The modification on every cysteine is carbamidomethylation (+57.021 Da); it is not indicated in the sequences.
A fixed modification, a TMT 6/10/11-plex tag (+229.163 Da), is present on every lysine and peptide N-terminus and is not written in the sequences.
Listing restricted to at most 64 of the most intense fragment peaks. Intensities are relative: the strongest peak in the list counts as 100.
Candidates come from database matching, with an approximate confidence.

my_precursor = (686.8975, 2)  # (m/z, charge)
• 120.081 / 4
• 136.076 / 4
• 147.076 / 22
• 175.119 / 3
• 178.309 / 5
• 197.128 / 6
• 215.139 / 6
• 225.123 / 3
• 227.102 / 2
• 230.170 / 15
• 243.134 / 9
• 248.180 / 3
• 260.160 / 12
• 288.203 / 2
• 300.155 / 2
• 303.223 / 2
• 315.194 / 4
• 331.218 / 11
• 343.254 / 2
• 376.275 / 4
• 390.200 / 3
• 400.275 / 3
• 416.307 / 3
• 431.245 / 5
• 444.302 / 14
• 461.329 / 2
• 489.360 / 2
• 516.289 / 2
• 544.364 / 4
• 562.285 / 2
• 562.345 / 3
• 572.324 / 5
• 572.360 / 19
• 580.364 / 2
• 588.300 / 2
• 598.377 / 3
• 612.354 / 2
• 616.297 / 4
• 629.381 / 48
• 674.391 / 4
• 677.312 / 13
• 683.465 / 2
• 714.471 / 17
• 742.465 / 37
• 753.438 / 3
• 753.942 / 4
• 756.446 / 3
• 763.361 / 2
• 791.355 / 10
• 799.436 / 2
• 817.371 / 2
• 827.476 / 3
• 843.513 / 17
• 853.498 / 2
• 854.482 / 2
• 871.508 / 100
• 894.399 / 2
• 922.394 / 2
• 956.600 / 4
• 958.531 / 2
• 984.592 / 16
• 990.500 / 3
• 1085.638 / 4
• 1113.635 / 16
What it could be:
- TLQGLEIELQ, 75%
- TIQGLEIELQ, 20%
Precursor neutral mass: 1371.780 Da
Annotation for the first candidate:
• 120.081 / 4 none
• 136.076 / 4 none
• 147.076 / 22 y1
• 175.119 / 3 none
• 178.309 / 5 none
• 197.128 / 6 none
• 215.139 / 6 none
• 225.123 / 3 none
• 227.102 / 2 none
• 230.170 / 15 cleaved tag
• 243.134 / 9 y2-NH3
• 248.180 / 3 none
• 260.160 / 12 y2
• 288.203 / 2 none
• 300.155 / 2 internal-GLE
• 303.223 / 2 a1
• 315.194 / 4 none
• 331.218 / 11 b1
• 343.254 / 2 none
• 376.275 / 4 none
• 390.200 / 3 none
• 400.275 / 3 none
• 416.307 / 3 a2
• 431.245 / 5 none
• 444.302 / 14 b2
• 461.329 / 2 none
• 489.360 / 2 none
• 516.289 / 2 none
• 544.364 / 4 a3
• 562.285 / 2 none
• 562.345 / 3 none
• 572.324 / 5 none
• 572.360 / 19 b3
• 580.364 / 2 none
• 588.300 / 2 none
• 598.377 / 3 none
• 612.354 / 2 b4-NH3
• 616.297 / 4 none
• 629.381 / 48 b4
• 674.391 / 4 none
• 677.312 / 13 none
• 683.465 / 2 none
• 714.471 / 17 a5
• 742.465 / 37 b5
• 753.438 / 3 none
• 753.942 / 4 none
• 756.446 / 3 none
• 763.361 / 2 none
• 791.355 / 10 none
• 799.436 / 2 none
• 817.371 / 2 none
• 827.476 / 3 none
• 843.513 / 17 a6
• 853.498 / 2 b6-H2O
• 854.482 / 2 b6-NH3
• 871.508 / 100 b6
• 894.399 / 2 none
• 922.394 / 2 none
• 956.600 / 4 a7
• 958.531 / 2 none
• 984.592 / 16 b7
• 990.500 / 3 none
• 1085.638 / 4 a8
• 1113.635 / 16 b8

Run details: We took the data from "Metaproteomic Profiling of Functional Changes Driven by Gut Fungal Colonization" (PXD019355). Organism(s): Mus musculus. Recorded for this sample: material: jejunal tissue. Proteins were proteolysed with trypsin. Instrument and fragmentation method: Orbitrap Fusion Lumos, HCD.